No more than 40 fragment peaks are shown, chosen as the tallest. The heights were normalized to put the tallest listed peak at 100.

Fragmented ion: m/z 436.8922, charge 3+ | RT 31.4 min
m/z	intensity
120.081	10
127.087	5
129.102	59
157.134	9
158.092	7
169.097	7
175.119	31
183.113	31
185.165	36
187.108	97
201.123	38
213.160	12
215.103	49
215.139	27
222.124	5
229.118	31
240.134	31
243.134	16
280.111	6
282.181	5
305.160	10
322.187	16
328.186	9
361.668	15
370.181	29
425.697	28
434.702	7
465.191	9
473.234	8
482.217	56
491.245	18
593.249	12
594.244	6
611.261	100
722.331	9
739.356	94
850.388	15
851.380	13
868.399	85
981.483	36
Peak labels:
- y1 +R, 175.12
- y2 +F, 322.19
- y3 +C(cam), 482.22
- y4 +E, 611.26
- y5 +K, 739.36
- y5++, 370.18
- y6 +E, 868.40
- y6++, 434.70
- y7 +L, 981.48
- y7++, 491.25
- b2 +LD, 229.12
- b3 +V, 328.19
- y1-NH3, 158.09
- y2-NH3, 305.16
- y3-NH3, 465.19
- y4-H2O, 593.25
- y5-NH3, 722.33
- y5-NH3++, 361.67
- y6-H2O, 850.39
- y6-H2O++, 425.70
- a2, 201.12
- internal VL-CO, 185.17
- internal DV-CO, 187.11
- internal VL, 213.16
- internal DV, 215.10
- internal LE-CO, 215.14
- internal LE, 243.13
- imm. F, 120.08
Putative peptide: LDVLEKEC(cam)FR
Assignment confidence: almost certain, 99%
Mods: carbamidomethylation on C8; Calculated monoisotopic mass: 1307.6544 Da; Error: +0.3 ppm; Matched intensity: 83%; Bonds covered: 8 of 9; Observed mass: 1307.655 Da; Order taken from the database: L1-D2

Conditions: Recorded for this sample: run type: standard. The technique used to fragment the peptides was HCD. Source: synthetic peptides.